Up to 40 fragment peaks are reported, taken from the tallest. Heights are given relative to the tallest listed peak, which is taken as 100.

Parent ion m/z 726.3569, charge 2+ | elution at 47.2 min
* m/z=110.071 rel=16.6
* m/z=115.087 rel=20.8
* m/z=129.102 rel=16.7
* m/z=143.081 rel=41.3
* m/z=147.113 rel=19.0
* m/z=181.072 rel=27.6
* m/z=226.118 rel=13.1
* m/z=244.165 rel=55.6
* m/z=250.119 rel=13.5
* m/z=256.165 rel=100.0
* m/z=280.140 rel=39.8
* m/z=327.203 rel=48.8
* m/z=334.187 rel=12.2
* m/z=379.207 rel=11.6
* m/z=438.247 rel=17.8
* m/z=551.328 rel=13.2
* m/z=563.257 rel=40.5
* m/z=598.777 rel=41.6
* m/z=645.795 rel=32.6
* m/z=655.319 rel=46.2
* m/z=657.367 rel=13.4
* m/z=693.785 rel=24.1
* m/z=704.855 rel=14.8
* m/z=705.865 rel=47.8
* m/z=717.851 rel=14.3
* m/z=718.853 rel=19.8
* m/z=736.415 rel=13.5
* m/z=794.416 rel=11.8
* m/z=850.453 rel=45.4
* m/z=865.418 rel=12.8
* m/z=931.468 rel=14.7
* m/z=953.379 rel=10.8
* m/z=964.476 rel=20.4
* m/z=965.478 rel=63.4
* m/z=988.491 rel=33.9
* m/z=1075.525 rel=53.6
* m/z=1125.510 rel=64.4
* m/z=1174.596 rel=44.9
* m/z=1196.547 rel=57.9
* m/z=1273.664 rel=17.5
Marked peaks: 256.165 [b2+], 1125.510 [y12+], 965.478 [y11+], 1196.547 [y13+], 244.165 [y2+], 327.203 [b3+], 655.319 [y14++], 850.453 [y10+], 598.777 [y13++], 143.081 [b1+], 563.257 [y12++], 115.087 [a1+], 147.113 [y1+], 438.247 [y4+], 129.102 [y1-H2O+], 110.071 [Imm-H], 736.415 [y8+], 551.328 [y5+], 379.207 [ALGH internal]
Potential peptides:
#1 (+43.01)-VIAC(+57.02)DGGGGALGHPK 0.99
Modifications: carbamylation on the N-terminus and carbamidomethylation on C4; Formula: C60H98N20O20S; Monoisotopic mass: 1450.6987 Da; Precursor error: +0.4 ppm; Explained intensity: 60%; Bond coverage: 10 of 14; Protein match: NADH dehydrogenase [ubiquinone] iron-sulfur protein 6, mitochondrial (NDUFS6, O75380); Species: Homo sapiens; Order not shown by the fragments: G8-A10, G12-H13

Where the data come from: Derived from Homo sapiens. Sample details: strain: U2OS; treatment: untreated; time: 0 h; extract: His10-SUMO-2 conjugate purification (denaturing). The digestion used trypsin. Acquired with HCD fragmentation.